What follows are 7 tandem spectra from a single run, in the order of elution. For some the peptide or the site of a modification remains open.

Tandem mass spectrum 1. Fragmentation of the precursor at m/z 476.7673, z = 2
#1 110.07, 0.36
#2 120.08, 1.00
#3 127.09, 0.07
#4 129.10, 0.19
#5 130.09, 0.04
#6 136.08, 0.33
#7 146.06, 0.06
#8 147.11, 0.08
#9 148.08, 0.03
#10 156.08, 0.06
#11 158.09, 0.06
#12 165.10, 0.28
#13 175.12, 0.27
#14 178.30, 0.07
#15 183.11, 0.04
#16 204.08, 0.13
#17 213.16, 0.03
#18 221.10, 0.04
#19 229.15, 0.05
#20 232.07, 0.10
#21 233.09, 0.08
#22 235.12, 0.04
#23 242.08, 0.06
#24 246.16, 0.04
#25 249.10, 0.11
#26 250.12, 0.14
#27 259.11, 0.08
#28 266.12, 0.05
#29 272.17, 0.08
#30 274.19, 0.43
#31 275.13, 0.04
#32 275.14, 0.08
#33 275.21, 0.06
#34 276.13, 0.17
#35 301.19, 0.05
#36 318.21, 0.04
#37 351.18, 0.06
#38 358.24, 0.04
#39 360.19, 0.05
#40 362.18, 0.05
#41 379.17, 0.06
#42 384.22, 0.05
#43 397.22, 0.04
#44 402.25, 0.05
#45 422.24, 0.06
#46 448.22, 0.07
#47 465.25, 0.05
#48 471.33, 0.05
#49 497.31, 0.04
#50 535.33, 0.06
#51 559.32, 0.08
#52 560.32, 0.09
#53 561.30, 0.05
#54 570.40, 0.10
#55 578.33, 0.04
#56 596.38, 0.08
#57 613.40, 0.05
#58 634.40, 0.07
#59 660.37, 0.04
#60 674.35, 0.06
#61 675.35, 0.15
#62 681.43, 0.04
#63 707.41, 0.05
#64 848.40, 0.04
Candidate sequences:
1) FQVIM[+15.9949]K[+43.0058]K [0.75]
Marked peaks: 147.11 is y1, 318.21 is y2, 465.25 is y3, 578.33 is y4, 276.13 is b2, 129.10 is y1-18, 130.09 is y1-17, 301.19 is y2-17, 448.22 is y3-17, 560.32 is y4-18, 561.30 is y4-17, 613.40 is y5-64, 660.37 is y5-17, 259.11 is b2-17, 360.19 is int(VIM[+15.9949]), 120.08 is immonium F

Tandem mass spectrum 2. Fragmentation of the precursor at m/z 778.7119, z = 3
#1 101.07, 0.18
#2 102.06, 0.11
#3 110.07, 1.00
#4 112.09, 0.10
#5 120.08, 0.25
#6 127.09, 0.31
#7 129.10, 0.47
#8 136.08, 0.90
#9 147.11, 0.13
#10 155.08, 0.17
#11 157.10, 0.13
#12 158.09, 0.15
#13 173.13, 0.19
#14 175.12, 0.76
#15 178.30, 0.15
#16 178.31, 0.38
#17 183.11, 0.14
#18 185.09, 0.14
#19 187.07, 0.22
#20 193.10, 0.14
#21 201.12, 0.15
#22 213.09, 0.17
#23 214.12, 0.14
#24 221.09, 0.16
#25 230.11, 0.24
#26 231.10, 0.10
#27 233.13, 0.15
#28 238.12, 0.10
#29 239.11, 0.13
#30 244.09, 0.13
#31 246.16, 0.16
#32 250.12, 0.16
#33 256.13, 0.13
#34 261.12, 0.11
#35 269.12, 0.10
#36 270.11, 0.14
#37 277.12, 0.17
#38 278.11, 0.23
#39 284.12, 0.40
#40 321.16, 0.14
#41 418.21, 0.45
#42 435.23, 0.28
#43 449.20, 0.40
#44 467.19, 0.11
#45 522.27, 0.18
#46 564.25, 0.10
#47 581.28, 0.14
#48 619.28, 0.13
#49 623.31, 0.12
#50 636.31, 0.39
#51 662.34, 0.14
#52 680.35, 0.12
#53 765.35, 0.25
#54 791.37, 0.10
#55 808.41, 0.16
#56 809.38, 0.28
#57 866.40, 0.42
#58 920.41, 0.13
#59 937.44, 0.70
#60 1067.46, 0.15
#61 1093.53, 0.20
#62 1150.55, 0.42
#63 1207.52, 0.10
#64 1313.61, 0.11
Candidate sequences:
1) GNK[+43.0058]HTVQVNYGGVATENSPYR [0.70]
2) [+43.0058]-GNKHTVQVNYGGVATENSPYR [0.15]
These differ only in where the modification sits.
Organism: Scylla paramamosain
Marked peaks for the first candidate: 175.12 is y1, 435.23 is y3, 522.27 is y4, 636.31 is y5, 765.35 is y6, 866.40 is y7, 937.44 is y8, 1093.53 is y10, 1150.55 is y11, 1313.61 is y12, 581.28 is b5, 680.35 is b6, 808.41 is b7, 158.09 is y1-17, 321.16 is y2-17, 418.21 is y3-17, 619.28 is y5-17, 920.41 is y8-17, 564.25 is b5-17, 662.34 is b6-18, 791.37 is b7-17, 129.10 is int(GV-28), 157.10 is int(GV), 173.13 is int(TV-28), 183.11 is int(TV-18), 185.09 is int(SP), 193.10 is int(YG-28), 201.12 is int(TV), 213.09 is int(TE-18), 214.12 is int(VN), 221.09 is int(YG), 231.10 is int(TE), 233.13 is int(PY-28), 239.11 is int(HT), 244.09 is int(EN), 250.12 is int(NY-28), 261.12 is int(PY), 278.11 is int(NY), 101.07 is immonium Q, 102.06 is immonium E, 110.07 is immonium H, 112.09 is immonium R-17, 136.08 is immonium Y

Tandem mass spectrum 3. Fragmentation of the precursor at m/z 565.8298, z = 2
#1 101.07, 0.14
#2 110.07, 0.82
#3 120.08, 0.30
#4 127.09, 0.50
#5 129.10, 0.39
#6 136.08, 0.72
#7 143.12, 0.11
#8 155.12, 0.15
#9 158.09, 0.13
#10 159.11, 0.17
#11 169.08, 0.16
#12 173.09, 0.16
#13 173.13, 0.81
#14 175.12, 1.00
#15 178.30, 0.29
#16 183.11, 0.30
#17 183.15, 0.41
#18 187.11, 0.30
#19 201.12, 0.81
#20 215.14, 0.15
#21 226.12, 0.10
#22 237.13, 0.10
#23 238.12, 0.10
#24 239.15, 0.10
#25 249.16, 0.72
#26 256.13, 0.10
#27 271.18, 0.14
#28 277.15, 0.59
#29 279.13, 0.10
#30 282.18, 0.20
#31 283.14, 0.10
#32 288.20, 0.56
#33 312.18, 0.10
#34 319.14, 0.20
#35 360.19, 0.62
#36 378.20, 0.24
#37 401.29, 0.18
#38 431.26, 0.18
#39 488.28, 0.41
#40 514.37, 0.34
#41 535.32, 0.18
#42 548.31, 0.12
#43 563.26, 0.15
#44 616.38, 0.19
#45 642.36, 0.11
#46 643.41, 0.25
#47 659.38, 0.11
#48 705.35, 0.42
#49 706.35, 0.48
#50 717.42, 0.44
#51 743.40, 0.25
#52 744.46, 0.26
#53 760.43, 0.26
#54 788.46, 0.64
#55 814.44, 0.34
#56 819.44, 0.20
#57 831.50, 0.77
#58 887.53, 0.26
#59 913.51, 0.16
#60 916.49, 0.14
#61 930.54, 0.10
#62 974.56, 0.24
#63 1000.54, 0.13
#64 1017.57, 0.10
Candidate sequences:
1) LSVATK[+43.0058]AELR [0.90]
Theoretical neutral mass: 1129.6455 Da
Organism: Scylla paramamosain
Marked peaks: 175.12 is y1, 288.20 is y2, 488.28 is y4, 659.38 is y5, 760.43 is y6, 930.54 is y8, 1017.57 is y9, 201.12 is b2, 158.09 is y1-17, 271.18 is y2-17, 642.36 is y5-17, 743.40 is y6-17, 814.44 is y7-17, 913.51 is y8-17, 1000.54 is y9-17, 183.11 is b2-18, 282.18 is b3-18, 173.13 is a2

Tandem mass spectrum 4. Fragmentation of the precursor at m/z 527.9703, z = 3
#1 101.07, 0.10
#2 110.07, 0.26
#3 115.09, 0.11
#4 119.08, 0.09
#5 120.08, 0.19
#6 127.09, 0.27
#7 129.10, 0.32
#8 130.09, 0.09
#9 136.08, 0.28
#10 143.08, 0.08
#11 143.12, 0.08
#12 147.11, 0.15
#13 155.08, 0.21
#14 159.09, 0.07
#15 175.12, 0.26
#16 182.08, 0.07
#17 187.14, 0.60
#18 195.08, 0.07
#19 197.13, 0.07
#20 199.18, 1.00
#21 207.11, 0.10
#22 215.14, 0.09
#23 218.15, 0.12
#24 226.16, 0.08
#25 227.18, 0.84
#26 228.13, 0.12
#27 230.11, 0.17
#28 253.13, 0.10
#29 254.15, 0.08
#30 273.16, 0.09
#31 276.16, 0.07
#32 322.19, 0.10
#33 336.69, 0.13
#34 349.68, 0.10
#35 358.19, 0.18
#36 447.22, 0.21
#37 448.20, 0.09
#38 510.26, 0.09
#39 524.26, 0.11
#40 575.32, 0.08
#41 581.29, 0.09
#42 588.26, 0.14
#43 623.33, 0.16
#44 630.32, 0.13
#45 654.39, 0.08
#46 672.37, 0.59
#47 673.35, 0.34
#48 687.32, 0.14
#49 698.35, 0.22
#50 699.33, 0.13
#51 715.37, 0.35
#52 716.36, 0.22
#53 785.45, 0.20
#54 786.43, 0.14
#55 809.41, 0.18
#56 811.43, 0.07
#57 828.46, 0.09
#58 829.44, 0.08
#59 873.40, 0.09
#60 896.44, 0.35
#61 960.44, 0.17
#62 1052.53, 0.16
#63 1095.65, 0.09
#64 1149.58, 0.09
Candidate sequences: unassigned

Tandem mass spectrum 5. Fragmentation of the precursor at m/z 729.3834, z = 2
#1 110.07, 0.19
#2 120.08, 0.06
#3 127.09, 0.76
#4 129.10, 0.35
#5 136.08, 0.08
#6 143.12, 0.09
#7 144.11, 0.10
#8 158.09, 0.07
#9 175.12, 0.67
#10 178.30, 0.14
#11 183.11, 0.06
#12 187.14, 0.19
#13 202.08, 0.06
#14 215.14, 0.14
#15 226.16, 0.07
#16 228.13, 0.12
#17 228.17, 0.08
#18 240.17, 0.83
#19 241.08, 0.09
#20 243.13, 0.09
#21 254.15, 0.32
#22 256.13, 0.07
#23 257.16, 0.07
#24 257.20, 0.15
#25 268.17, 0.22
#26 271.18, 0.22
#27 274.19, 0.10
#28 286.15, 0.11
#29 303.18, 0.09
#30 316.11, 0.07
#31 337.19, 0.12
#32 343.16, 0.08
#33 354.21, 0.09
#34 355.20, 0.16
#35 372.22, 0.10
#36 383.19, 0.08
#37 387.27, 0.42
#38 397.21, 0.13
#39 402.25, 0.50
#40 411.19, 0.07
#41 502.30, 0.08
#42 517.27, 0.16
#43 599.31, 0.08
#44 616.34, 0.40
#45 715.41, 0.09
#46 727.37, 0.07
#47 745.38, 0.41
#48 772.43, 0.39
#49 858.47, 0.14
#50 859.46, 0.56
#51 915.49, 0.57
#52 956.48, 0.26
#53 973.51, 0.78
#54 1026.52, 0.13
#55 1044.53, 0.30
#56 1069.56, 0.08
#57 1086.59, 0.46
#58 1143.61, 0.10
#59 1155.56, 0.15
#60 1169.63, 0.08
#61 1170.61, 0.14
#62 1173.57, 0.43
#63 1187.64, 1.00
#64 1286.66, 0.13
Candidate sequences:
1) K[+43.0058]LEEGIEVDVQR [0.50]
2) [+43.0058]-KLEEGIEVDVQR [0.40]
These differ only in where the modification sits.
Marked peaks for the first candidate: 175.12 is y1, 303.18 is y2, 402.25 is y3, 517.27 is y4, 616.34 is y5, 745.38 is y6, 858.47 is y7, 915.49 is y8, 1044.53 is y9, 1173.57 is y10, 1286.66 is y11, 158.09 is y1-17, 286.15 is y2-17, 599.31 is y5-17, 727.37 is y6-18, 1026.52 is y9-18, 1155.56 is y10-18, 268.17 is b2-17, 397.21 is b3-17, 144.11 is a1, 257.20 is a2, 316.11 is int(EEG), 343.16 is int(DVQ)

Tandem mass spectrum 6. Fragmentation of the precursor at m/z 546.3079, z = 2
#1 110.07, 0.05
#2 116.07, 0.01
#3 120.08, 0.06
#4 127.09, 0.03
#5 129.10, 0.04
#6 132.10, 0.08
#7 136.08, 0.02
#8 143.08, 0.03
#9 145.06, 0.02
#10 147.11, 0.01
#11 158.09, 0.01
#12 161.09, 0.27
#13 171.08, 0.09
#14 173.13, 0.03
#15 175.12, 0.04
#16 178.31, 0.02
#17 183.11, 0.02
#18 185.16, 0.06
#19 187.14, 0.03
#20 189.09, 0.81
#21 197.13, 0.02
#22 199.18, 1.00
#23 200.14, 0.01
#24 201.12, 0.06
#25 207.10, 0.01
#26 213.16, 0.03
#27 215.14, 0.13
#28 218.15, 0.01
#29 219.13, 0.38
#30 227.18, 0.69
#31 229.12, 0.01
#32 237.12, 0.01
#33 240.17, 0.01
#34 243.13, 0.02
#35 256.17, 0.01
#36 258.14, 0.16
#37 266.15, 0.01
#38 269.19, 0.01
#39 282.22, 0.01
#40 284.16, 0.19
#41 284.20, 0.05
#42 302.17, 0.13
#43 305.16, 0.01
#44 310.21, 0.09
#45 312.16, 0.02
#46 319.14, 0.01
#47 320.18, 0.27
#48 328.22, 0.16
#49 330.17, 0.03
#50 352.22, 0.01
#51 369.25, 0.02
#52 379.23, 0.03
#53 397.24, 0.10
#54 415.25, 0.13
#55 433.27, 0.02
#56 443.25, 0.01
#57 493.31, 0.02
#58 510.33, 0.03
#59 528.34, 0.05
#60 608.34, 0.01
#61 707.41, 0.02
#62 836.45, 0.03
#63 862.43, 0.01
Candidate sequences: unknown

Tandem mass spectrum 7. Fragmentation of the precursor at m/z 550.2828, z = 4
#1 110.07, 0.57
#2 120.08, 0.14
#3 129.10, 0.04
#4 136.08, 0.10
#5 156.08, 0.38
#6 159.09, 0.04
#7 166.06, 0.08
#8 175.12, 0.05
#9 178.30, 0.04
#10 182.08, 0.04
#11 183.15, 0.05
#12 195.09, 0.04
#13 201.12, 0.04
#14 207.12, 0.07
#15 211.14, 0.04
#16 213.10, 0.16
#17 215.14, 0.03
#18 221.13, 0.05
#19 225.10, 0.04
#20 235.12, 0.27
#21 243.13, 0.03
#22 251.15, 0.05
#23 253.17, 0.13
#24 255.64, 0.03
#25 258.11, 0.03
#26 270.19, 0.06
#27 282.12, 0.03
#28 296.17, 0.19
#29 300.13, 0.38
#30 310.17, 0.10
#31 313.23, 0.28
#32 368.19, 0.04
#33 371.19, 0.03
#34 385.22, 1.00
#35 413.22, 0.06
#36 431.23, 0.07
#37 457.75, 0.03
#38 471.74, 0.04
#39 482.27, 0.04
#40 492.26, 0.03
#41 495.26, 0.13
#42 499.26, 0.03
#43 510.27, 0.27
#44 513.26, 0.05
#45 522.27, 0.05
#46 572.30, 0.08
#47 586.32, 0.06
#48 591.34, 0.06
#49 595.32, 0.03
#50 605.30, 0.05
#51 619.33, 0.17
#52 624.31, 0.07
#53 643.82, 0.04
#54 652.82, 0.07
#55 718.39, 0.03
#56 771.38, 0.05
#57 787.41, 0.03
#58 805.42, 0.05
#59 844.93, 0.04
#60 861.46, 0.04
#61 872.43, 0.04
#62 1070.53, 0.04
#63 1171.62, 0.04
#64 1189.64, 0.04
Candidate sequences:
1) IRDPHLEQLSHTFNPLSGH [0.99]
Theoretical neutral mass: 2197.1028 Da
Organism: Scylla paramamosain
Cleavage: one end was not made by the enzyme
Marked peaks: 156.08 is y1, 213.10 is y2, 300.13 is y3, 413.22 is y4, 510.27 is y5, 255.64 is y5(2+), 624.31 is y6, 771.38 is y7, 872.43 is y8, 605.30 is y11(2+), 270.19 is b2, 385.22 is b3, 482.27 is b4, 619.33 is b5, 310.17 is b5(2+), 861.46 is b7, 431.23 is b7(2+), 495.26 is b8(2+), 1189.64 is b10, 595.32 is b10(2+), 844.93 is b14(2+), 195.09 is y2-18, 282.12 is y3-18, 492.26 is y5-18, 253.17 is b2-17, 368.19 is b3-17, 1171.62 is b10-18, 586.32 is b10-18(2+), 591.34 is a5, 183.15 is int(PL-28), 201.12 is int(LS), 207.12 is int(PH-28), 211.14 is int(PL), 215.14 is int(LE-28), 225.10 is int(SH), 235.12 is int(PH), 243.13 is int(LE), 251.15 is int(HL), 258.11 is int(EQ), 371.19 is int(LEQ), 718.39 is int(PHLEQL), 110.07 is immonium H, 120.08 is immonium F

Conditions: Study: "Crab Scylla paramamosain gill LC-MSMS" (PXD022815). The sample was prepared from Scylla paramamosain. Cleavage enzyme: trypsin. Fragmentation was carried out by HCD, with Orbitrap Fusion Lumos as the instrument.